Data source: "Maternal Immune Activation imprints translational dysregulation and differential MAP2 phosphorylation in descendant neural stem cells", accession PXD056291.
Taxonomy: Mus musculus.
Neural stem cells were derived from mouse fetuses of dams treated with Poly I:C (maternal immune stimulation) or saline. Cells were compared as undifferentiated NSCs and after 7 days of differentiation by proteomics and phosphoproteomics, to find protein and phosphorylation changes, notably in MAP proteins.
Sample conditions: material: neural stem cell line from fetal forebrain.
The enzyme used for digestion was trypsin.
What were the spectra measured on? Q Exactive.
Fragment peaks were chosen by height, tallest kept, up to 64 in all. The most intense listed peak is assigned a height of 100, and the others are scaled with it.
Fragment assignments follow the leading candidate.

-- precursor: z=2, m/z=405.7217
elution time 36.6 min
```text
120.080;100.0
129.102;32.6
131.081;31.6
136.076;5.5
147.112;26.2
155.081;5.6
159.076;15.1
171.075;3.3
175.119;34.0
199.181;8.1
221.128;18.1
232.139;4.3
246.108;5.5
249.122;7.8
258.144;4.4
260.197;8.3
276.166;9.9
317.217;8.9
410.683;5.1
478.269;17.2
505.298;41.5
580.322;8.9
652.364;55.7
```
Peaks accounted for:
ion	m/z
y1+ +K	147.11
y2+ +L	260.20
y3+ +G	317.22
y5+ +TS	505.30
y6+ +F	652.36
b2+ +GT	159.08
y1-H2O+	129.10
a2+	131.08
TF-CO internal	221.13
TSG internal	246.11
TF internal	249.12
SGL internal	258.14
Imm-F	120.08
Assignment: GTFTSGLK
Confidence: 99%
Mods: none
Elemental formula: C36H59N9O12
Calculated mass: 809.4283 Da
Error: +0.7 ppm
Measured neutral mass: 809.429 Da
Order not fixed by the main ion series: G1-T2, T4-S5